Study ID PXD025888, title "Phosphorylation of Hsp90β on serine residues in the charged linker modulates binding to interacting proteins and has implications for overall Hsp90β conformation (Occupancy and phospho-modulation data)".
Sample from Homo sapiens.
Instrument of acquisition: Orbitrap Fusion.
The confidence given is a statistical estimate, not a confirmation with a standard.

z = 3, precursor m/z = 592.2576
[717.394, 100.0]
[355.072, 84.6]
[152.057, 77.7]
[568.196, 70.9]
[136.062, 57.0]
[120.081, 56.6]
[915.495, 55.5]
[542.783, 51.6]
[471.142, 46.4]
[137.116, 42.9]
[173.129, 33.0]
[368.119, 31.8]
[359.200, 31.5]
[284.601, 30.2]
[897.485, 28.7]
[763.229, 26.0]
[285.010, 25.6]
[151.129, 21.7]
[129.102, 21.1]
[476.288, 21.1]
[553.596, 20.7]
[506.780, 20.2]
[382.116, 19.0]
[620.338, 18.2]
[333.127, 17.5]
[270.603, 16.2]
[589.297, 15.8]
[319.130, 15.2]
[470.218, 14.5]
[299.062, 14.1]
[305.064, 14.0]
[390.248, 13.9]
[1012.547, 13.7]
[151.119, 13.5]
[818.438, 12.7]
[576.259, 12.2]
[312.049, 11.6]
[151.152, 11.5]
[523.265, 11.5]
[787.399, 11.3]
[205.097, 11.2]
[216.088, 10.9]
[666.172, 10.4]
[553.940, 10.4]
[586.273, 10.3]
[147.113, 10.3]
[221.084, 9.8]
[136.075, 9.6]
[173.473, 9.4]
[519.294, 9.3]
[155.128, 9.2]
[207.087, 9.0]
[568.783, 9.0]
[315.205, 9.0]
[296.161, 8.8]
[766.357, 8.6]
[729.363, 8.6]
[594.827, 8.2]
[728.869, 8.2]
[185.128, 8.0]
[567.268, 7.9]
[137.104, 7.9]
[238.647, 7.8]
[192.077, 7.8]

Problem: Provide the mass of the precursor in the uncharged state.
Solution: The neutral mass is 1773.751 Da, from (m/z − 1.00728) × 3.

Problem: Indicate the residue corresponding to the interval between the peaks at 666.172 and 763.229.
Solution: The residue matching the gap of 97.057 is proline (P), residue mass 97.053.

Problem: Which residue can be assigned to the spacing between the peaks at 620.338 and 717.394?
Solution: The gap comes to 97.056. The residue that fits is proline (P), residue mass 97.053.

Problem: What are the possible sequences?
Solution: HS[Phospho]PS[Phospho]PPPPTPTESRK
Est. probability: 99%

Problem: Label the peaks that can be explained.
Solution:
y1	147.113
y3	390.248
y4	519.294
y5	620.338
y6	717.394
y6^2	359.200
y7	818.438
y8	915.495
y9	1012.547
y9^2	506.780
b2	305.064
b5	666.172
b6	763.229
b6^2	382.116
y1-H2O	129.102
y8-H2O	897.485
y11-H2O^2	594.827
b2-H3PO4	207.087
b4-H3PO4	471.142
b5-H3PO4	568.196
b5-H3PO4^2	284.601
b6-H3PO4^2	333.127
PPT internal	296.161

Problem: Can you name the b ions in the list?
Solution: b2, b5 and b6.